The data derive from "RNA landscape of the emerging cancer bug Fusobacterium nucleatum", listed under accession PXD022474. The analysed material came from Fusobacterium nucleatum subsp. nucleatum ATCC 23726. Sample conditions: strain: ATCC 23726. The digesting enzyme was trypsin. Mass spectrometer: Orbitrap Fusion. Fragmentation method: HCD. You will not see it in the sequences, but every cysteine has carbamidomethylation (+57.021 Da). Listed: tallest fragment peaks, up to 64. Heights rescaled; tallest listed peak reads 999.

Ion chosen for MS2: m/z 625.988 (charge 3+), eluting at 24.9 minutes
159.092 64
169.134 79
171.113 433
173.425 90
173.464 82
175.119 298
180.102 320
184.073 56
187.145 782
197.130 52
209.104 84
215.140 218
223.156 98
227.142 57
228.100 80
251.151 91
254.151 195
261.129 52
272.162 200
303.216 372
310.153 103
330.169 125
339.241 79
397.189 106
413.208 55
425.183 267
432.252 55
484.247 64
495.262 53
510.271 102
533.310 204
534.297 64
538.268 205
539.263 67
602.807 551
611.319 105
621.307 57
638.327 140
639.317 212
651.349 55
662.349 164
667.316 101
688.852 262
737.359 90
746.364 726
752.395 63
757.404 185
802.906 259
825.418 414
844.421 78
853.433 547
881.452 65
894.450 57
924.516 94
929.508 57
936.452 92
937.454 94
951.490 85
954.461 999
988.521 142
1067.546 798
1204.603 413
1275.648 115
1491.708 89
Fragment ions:
175.119  y_1 +R
303.216  y_2 +K
533.310  y_4 +TE
662.349  y_5 +E
825.418  y_6 +Y
413.208  y_6++
954.461  y_7 +E
1067.546  y_8 +I
1204.603  y_9 +H
602.807  y_9++
1275.648  y_10 +A
638.327  y_10++
688.852  y_11++ +T
1491.708  y_12 +N[Deamidated]
746.364  y_12++
802.906  y_13++ +I
853.433  y_14++ +T
171.113  b_2 +GI
272.162  b_3 +T
936.452  y_7-H2O
737.359  y_12-H2O++
844.421  y_14-H2O++
254.151  b_3-H2O
187.145  int IT-CO
197.130  int IT-H2O
209.104  int AH
215.140  int IT
223.156  int HI-CO
251.151  int HI
310.153  int TAH
330.169  int TIN[Deamidated]
425.183  int N[Deamidated]TAH
937.454  y_7-H2O M+1
Possible identities:
1. GITIN[Deamidated]TAHIEYETEKR: 99%
Modified residues: deamidation on N5 | Chemical formula: C81H130N22O29 | Share of listed intensity explained: 76% | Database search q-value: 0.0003 | Taxon: Fusobacterium nucleatum | Precursor neutral mass: 1874.942 Da